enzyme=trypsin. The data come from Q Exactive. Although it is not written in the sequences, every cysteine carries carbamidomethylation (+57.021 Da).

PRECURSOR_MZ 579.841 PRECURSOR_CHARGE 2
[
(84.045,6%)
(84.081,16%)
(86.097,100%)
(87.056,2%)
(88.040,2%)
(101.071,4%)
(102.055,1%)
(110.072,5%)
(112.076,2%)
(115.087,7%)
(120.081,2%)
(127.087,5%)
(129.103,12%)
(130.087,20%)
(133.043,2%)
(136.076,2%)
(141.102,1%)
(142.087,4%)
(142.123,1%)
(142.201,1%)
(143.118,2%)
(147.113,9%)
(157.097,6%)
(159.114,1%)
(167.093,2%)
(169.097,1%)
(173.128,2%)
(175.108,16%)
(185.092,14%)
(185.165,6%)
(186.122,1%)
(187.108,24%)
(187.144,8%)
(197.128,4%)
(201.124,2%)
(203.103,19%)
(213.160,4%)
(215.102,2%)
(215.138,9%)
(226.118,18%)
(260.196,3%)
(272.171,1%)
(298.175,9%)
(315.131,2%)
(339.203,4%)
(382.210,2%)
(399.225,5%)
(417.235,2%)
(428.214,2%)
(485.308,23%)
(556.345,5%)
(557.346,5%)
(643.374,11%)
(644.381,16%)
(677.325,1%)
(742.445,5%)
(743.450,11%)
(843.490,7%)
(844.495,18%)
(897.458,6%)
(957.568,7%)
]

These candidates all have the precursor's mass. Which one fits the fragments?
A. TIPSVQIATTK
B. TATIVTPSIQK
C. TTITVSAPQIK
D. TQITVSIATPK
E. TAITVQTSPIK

C, sequence TTITVSAPQIK.

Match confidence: almost certain
Matched peaks:
  147.11 y1
  260.20 y2
  485.31 y4
  556.35 y5
  643.37 y6
  742.45 y7
  843.49 y8
  203.10 b2
  417.24 b4
  129.10 y1-H2O
  130.09 y1-NH3
  185.09 b2-H2O
  298.18 b3-H2O
  399.23 b4-H2O
  175.11 a2
  141.10 int(AP-CO)
  159.11 int(VS-CO)
  169.10 int(AP)
  173.13 int(TV-CO)
  187.11 int(VS)
  187.14 int(TI-CO)
  197.13 int(TI-H2O)
  201.12 int(TV)
  215.14 int(TI)
  226.12 int(PQ)
  339.20 int(PQI)
  84.05 Q-NH3 immonium
  84.08 K-NH3 immonium
  86.10 L/I immonium
  101.07 Q immonium